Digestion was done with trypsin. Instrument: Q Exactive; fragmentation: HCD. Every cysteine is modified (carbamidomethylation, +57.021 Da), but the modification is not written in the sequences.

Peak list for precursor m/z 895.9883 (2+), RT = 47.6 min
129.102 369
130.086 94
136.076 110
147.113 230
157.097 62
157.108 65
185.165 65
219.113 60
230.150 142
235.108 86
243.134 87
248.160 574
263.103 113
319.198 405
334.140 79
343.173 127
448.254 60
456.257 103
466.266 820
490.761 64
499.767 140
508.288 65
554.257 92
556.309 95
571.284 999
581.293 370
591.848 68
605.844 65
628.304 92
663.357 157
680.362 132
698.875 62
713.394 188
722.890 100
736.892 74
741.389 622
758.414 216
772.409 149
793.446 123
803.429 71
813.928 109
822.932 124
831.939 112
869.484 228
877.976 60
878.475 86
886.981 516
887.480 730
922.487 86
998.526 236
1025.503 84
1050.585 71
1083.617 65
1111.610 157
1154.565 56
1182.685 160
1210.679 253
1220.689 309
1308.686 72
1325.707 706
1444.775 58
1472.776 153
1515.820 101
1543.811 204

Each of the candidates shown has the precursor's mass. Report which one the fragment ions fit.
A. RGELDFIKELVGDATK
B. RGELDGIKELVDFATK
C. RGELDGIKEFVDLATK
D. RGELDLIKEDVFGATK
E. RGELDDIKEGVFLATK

Answer: B
Matched b and y ions stand at 12 for A, 29 for B, 21 for C, 12 for D and 13 for E.

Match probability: 99%
Matched peaks:
147.113,y1
248.160,y2
319.198,y3
466.266,y4
581.293,y5
680.362,y6
793.446,y7
922.487,y8
1050.585,y9
1220.689,y11
343.173,b3
456.257,b4
571.284,b5
628.304,b6
741.389,b7
869.484,b8
998.526,b9
499.767,b9(2+)
1111.610,b10
556.309,b10(2+)
1210.679,b11
605.844,b11(2+)
1325.707,b12
663.357,b12(2+)
1472.776,b13
736.892,b13(2+)
1543.811,b14
772.409,b14(2+)
822.932,b15(2+)
129.102,y1-H2O
130.086,y1-NH3
230.150,y2-H2O
448.254,y4-H2O
554.257,b5-NH3
490.761,b9-H2O(2+)
1308.686,b12-NH3
813.928,b15-H2O(2+)
713.394,a7
1083.617,a10
1182.685,a11
1444.775,a13
1515.820,a14
886.981,prec-H2O(2+)
887.480,prec-NH3(2+)
219.113,internal FA
235.108,internal DF-CO
243.134,internal EL
263.103,internal DF
334.140,internal DFA